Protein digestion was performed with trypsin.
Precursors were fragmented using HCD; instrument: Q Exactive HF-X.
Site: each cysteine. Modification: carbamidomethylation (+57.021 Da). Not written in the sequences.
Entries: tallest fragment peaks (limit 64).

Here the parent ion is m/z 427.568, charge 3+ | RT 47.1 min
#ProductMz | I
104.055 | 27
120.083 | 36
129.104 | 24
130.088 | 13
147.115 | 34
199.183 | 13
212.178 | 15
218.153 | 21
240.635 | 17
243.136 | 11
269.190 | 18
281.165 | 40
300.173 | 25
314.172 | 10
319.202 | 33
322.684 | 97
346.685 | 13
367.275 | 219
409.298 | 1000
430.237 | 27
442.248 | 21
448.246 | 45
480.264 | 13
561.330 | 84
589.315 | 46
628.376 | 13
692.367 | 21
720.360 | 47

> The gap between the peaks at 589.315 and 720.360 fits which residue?
Gap 131.045: methionine (M), residue mass 131.040.

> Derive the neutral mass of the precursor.
The neutral mass is 1279.682 Da, from (m/z − 1.00728) × 3.

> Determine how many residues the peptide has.
The peptide has 11 residues.

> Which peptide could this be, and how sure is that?
1. GLRDFMLETAK, 99%

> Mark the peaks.
mz,ion
104.055,imm M
120.083,imm F
129.104,y1-H2O
130.088,y1-NH3
147.115,y1
218.153,y2
281.165,y5^2+
319.202,y3
346.685,y6^2+
430.237,y4-H2O
442.248,b4
448.246,y4
561.330,y5
589.315,b5
692.367,y6
720.360,b6

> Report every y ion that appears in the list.
y1, y2, y3, y4, y5 and y6.

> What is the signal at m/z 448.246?
m/z 448.246, ion y4, the last 4 residues (ETAK), charge 1+.